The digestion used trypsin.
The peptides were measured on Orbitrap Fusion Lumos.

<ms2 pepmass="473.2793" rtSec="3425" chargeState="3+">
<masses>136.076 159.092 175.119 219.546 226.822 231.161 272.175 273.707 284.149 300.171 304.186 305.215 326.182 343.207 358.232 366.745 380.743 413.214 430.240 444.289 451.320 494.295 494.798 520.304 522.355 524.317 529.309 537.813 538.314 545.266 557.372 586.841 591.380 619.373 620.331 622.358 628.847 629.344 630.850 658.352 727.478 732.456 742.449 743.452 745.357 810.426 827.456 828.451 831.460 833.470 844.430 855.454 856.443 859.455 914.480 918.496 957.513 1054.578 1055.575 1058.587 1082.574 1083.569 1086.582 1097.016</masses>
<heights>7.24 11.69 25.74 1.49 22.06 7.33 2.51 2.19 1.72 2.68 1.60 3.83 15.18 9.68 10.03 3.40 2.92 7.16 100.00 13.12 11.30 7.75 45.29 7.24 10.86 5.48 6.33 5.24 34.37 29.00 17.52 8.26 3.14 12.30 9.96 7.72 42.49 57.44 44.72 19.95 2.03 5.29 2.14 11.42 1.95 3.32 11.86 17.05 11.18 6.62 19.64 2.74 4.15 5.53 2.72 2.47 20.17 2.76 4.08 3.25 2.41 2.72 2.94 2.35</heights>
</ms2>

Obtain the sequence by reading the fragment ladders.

Precursor at m/z 473.2793 and 3+, hence neutral mass 1416.816 Da.

y series read C-terminus first; origin at water plus a proton (19.018):
y1 175.119: +156.101 = R
y3 343.207: +168.088 = a gap, perhaps A + P
y4 430.240: +87.033 = S
y5 545.266: +115.026 = D
y6 658.352: +113.086 = L/I
y7 844.430: +186.078 = W
y8 957.513: +113.083 = L/I
Gap between the last y ion and the whole peptide (MH+): 460.31 = R with the terminal +304.21

The steps fix (+304.21)-RLWLDS<168.088>R, where a mass stands for residues that they leave open. L is written for L/I.

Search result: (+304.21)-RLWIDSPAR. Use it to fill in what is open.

The gap of 168.088 is PA, calculated 168.090.
Whole peptide: calculated 1416.816 Da, measured 1416.816.

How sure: confident, 99%
Fragment ions: 175.119: y1, 343.207: y3, 430.240: y4, 545.266: y5, 658.352: y6, 844.430: y7, 957.513: y8, 231.161: b1^2, 380.743: b3^2, 494.798: b5^2, 538.314: b6^2, 586.841: b7^2, 622.358: b8^2, 326.182: y3-NH3, 413.214: y4-NH3, 557.372: b2-NH3, 743.452: b3-NH3, 1058.587: b6-NH3, 529.309: b6-H2O^2, 272.175: int LW-CO, 300.171: int LW, 159.092: Imm-W, 305.215: intact tag